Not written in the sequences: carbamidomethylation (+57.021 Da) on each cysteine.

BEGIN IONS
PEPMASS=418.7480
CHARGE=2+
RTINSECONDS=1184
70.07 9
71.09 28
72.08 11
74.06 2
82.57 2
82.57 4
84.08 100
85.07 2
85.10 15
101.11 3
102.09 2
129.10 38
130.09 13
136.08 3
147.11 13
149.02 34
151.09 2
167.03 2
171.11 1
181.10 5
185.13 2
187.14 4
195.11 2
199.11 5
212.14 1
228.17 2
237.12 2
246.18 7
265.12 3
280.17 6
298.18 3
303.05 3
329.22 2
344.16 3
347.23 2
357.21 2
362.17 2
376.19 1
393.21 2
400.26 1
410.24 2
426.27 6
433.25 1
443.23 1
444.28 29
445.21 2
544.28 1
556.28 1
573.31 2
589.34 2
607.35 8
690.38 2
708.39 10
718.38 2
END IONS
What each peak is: {"147.11": "y1", "246.18": "y2", "347.23": "y3", "444.28": "y4", "607.35": "y5", "708.39": "y6", "393.21": "b3", "690.38": "b6", "129.10": "y1-H2O", "130.09": "y1-NH3", "228.17": "y2-H2O", "329.22": "y3-H2O", "426.27": "y4-H2O", "589.34": "y5-H2O", "212.14": "b2-H2O", "376.19": "b3-NH3", "237.12": "b4-NH3^2+", "573.31": "b5-H2O", "101.11": "a1", "410.24": "parent-NH3^2+", "280.17": "int PTV-H2O", "298.18": "int PTV", "344.16": "int TYP-H2O", "362.17": "int TYP", "70.07": "P immonium", "72.08": "V immonium", "74.06": "T immonium", "84.08": "K-NH3 immonium", "136.08": "Y immonium"}
Candidate: KTYPTVK (99%)
Modifications: none
Formula: C39H65N9O11
Calculated monoisotopic mass: 835.4804 Da
Precursor error: +1.3 ppm
Intensity explained: 69%
Protein: Nuclear factor NF-kappa-B p100 subunit (NFKB2, Q00653)
Protein's organism: Homo sapiens
Measured neutral mass: 835.481 Da

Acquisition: The sample analysed here came from Homo sapiens. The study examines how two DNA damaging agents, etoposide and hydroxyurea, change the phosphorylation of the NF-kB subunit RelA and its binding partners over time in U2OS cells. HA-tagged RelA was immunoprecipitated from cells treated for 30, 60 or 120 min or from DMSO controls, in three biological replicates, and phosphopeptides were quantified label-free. Conditions of this sample: strain: U2OS expressing HA-RelA; material: HA-RelA immunoprecipitate from cell lysate; genotype: stable HA-RelA expression; extract: TiO2 phosphopeptide enrichment; medium: DMEM with 10% fetal bovine serum. The peptides result from digestion with trypsin. The peptide ions were fragmented by CID; the mass spectrometer was Q Exactive HF.